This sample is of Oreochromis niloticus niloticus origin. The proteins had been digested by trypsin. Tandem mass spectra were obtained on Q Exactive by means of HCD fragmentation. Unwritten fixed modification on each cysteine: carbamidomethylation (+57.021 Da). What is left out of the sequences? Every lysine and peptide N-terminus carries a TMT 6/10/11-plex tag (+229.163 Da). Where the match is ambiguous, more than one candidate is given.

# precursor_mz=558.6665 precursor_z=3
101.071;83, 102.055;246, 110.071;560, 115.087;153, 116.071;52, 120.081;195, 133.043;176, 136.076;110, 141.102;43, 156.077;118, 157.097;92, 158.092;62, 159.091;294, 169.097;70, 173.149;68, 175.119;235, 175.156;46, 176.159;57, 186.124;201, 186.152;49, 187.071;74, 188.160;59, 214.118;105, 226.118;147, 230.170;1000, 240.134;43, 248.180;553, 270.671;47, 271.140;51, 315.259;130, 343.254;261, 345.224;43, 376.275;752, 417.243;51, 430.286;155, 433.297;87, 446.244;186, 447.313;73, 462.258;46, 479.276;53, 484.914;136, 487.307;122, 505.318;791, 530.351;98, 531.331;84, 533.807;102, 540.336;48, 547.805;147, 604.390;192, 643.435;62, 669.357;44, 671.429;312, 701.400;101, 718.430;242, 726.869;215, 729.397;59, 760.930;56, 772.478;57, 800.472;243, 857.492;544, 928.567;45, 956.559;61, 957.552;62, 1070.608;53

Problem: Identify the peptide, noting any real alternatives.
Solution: {"LSQLEGVNVEK": 0.99}

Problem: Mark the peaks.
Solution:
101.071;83 immonium Q, 102.055;246 immonium E, 110.071;560 n/a, 115.087;153 n/a, 116.071;52 n/a, 120.081;195 n/a, 133.043;176 n/a, 136.076;110 n/a, 141.102;43 n/a, 156.077;118 n/a, 157.097;92 n/a, 158.092;62 n/a, 159.091;294 n/a, 169.097;70 n/a, 173.149;68 n/a, 175.119;235 n/a, 175.156;46 n/a, 176.159;57 n/a, 186.124;201 n/a, 186.152;49 n/a, 187.071;74 n/a, 188.160;59 n/a, 214.118;105 n/a, 226.118;147 n/a, 230.170;1000 whole tag, 240.134;43 n/a, 248.180;553 n/a, 270.671;47 n/a, 271.140;51 int(GVN), 315.259;130 a1+, 343.254;261 b1+, 345.224;43 n/a, 376.275;752 y1+, 417.243;51 n/a, 430.286;155 b2+, 433.297;87 n/a, 446.244;186 n/a, 447.313;73 n/a, 462.258;46 n/a, 479.276;53 n/a, 484.914;136 n/a, 487.307;122 y2-H2O+, 505.318;791 y2+, 530.351;98 a3+, 531.331;84 n/a, 533.807;102 n/a, 540.336;48 b3-H2O+, 547.805;147 n/a, 604.390;192 y3+, 643.435;62 a4+, 669.357;44 n/a, 671.429;312 b4+, 701.400;101 y4-NH3+, 718.430;242 y4+, 726.869;215 n/a, 729.397;59 n/a, 760.930;56 n/a, 772.478;57 a5+, 800.472;243 b5+, 857.492;544 b6+, 928.567;45 a7+, 956.559;61 b7+, 957.552;62 n/a, 1070.608;53 b8+

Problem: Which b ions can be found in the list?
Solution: b1, b2, b4, b5, b6, b7 and b8.